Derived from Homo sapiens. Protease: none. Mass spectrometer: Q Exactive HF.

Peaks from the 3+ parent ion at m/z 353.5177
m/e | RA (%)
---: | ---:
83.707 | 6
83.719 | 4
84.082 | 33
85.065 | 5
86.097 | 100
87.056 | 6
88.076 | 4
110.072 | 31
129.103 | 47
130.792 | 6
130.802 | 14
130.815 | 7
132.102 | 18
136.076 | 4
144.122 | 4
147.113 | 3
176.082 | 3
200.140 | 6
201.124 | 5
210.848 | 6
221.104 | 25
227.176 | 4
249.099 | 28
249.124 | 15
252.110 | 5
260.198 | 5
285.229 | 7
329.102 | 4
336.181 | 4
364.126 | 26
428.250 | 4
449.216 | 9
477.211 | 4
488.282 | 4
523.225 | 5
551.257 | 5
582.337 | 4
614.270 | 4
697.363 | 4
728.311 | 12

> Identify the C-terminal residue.
Leucine or isoleucine (L/I)

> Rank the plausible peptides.
(pyro)-QHDIHNAKL
ID confidence: very high, 99%

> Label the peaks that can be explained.
84.08  immonium K-NH3
86.10  immonium L/I
87.06  immonium N
110.07  immonium H
132.10  y(1)
200.14  int AK
221.10  a(2)
249.10  b(2)
252.11  int HN
260.20  y(2)
364.13  b(3)
428.25  y(4)-NH3
449.22  a(4)
477.21  b(4)
582.34  y(5)
614.27  b(5)
728.31  b(6)

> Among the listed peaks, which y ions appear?
y1, y2 and y5.

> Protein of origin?
Gamma-taxilin (TXLNG, Q9NUQ3), residues 257 to 265.